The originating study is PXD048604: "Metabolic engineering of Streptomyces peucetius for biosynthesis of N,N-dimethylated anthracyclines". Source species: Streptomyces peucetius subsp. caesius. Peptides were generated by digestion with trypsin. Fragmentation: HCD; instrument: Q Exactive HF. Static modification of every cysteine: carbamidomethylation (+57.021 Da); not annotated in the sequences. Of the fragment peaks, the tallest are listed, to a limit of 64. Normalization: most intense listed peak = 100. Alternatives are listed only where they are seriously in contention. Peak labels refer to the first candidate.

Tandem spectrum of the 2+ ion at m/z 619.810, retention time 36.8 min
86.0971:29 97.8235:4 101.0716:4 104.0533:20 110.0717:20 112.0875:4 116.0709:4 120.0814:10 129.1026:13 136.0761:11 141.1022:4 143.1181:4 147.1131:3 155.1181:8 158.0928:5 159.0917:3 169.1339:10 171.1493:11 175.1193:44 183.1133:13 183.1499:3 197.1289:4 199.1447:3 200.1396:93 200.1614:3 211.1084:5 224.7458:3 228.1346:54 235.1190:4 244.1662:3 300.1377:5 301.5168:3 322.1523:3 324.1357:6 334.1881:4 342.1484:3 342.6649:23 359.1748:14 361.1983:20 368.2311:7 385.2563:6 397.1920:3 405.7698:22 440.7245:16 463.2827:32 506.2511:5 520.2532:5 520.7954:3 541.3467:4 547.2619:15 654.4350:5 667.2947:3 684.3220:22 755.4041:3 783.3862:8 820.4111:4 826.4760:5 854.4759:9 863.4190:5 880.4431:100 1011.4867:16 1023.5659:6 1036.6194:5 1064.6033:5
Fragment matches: y1 at 175.1193, y2 at 361.1983, y4 at 547.2619, y5 at 684.3220, y5^2 at 342.6649, y6 at 783.3862, y7 at 880.4431, y7^2 at 440.7245, y8 at 1011.4867, b2 at 228.1346, b3 at 359.1748, y1-17 at 158.0928, y5-17 at 667.2947, y7-17 at 863.4190, b2-17 at 211.1084, b3-17 at 342.1484, a2 at 200.1396, int. PV-28 at 169.1339, int. PV at 197.1289, int. PVH at 334.1881, int. PVHGE at 520.2532, L/I immonium at 86.0971, M immonium at 104.0533, H immonium at 110.0717, R-17 immonium at 112.0875, W immonium at 159.0917
Likeliest peptide: NLMPVHGEWR
ID confidence: 0.99
Elemental formula: C55H83N17O14S | Calculated mass: 1237.6026 Da | Intensity explained: 69% | Cleavages seen: 7 of 9 | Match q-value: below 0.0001 | From protein: Ribonuclease J (rnj, A0ABY6IG02) | Position in protein: 394-403 | Taxon: Streptomyces peucetius | Precursor neutral mass: 1237.605 Da | Order not shown by the fragments: N1-L2, G7-E8